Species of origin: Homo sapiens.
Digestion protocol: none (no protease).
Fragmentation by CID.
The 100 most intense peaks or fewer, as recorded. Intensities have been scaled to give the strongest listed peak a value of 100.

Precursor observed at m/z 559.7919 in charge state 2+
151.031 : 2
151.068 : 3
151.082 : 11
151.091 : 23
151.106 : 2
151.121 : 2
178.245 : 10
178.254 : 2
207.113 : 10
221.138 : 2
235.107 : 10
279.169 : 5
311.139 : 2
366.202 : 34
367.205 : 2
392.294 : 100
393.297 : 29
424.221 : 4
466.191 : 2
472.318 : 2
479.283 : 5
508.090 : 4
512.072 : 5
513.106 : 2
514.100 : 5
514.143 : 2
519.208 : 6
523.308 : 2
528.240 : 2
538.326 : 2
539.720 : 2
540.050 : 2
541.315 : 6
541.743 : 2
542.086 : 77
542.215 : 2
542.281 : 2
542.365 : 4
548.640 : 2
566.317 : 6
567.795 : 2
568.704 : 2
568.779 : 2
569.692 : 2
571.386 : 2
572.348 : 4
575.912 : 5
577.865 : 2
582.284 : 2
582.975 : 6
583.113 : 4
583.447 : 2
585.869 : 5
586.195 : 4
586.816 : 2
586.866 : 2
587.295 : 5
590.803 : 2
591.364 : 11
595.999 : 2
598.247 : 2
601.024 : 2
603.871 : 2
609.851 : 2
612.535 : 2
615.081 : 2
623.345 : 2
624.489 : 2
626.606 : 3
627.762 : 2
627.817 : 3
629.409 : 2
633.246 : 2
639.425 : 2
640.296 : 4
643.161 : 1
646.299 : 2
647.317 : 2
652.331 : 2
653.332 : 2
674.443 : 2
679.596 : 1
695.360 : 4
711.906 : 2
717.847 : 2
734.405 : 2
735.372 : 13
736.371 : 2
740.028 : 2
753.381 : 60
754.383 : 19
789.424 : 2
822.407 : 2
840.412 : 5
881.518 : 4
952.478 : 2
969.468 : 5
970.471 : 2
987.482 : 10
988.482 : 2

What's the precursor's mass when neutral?
Computed: 1117.569 Da. Method: (m/z − 1.00728) × 2.

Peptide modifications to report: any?
No modifications to list.

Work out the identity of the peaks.
279.169  y2
366.202  y3
479.283  y4
566.317  y5
695.360  y6
311.139  b2
424.221  b3
640.296  b5
753.381  b6
840.412  b7
987.482  b8
735.372  b6-H2O
822.407  b7-H2O
969.468  b8-H2O
367.205  y3 isotope
736.371  b6-H2O isotope
754.383  b6 isotope
970.471  b8-H2O isotope
988.482  b8 isotope

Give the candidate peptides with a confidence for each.
  FYIESISFL, almost certain

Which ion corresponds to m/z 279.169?
Ion: y2. m/z: 279.169. Corresponds to the last 2 residues (FL), charge 1+.

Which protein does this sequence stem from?
FERM domain-containing protein 4B (FRMD4B, Q9Y2L6), residues 140 to 148.

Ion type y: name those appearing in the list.
y2, y3, y4, y5 and y6.

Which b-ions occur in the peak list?
b2, b3, b5, b6, b7 and b8.